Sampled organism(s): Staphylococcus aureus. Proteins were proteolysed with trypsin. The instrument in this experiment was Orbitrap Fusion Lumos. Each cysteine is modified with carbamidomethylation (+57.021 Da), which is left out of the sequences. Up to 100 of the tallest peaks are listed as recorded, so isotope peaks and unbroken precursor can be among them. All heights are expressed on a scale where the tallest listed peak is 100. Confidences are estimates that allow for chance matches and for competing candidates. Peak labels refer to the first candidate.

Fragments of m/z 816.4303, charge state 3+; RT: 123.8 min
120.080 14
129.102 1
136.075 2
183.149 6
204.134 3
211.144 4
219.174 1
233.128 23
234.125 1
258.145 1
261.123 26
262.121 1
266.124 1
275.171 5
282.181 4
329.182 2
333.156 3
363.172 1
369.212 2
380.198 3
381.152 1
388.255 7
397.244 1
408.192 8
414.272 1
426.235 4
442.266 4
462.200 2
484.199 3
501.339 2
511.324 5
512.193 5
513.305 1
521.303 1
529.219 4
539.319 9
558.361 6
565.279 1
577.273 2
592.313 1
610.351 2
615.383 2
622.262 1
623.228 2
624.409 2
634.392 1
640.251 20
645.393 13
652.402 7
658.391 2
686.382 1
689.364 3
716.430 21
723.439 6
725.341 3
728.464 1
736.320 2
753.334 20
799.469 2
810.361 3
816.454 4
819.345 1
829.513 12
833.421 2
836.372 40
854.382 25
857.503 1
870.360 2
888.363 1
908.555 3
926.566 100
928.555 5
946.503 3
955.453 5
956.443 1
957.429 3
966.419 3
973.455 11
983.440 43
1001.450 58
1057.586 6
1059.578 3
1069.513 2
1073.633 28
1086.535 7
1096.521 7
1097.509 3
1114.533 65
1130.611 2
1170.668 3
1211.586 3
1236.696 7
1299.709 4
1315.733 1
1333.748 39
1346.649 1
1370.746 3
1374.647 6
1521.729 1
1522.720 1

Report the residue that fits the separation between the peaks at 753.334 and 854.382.
A gap of 101.048 fits threonine (T), residue mass 101.048.

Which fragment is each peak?
y10 at 926.566, b9 at 1114.533, b8 at 1001.450, b8-H2O at 983.440, b7-H2O at 836.372, y13 at 1333.748, y11 at 1073.633, internal-PY at 261.123, b7 at 854.382, internal-PY-CO at 233.128, y8 at 716.430, b6 at 753.334, b5 at 640.251, imm F at 120.080, y7 at 645.393, y9 at 829.513, a8 at 973.455, internal-PLASGI at 539.319, internal-PYF at 408.192, y12 at 1236.696, a9 at 1086.535, b9-H2O at 1096.521, y4 at 388.255, b11 at 1374.647, y6 at 558.361, internal-IP-CO at 183.149, b4 at 512.193, y3 at 275.171, internal-PLASG at 426.235, internal-IP at 211.144, internal-PLA at 282.181, b9-NH3 at 1097.509, a6 at 725.341, y2 at 204.134, internal-PYFPLA at 689.364, y10-H2O at 908.555, b10 at 1211.586, a4 at 484.199, imm Y at 136.075, y5 at 501.339, internal-LASG at 329.182, internal-PLAS at 369.212, b5-NH3 at 623.228, b12 at 1521.729, y1-H2O at 129.102, internal-DHQ at 381.152, y3-NH3 at 258.145, internal-HQ at 266.124, b12 isotope at 1522.720, a11 at 1346.649, y13-H2O at 1315.733

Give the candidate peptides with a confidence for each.
CVDHQITFIPYFPLASGILAGK [99%]

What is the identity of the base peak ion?
m/z: 926.566 | Ion: y10 | Description: the last 10 residues (PLASGILAGK), charge 1+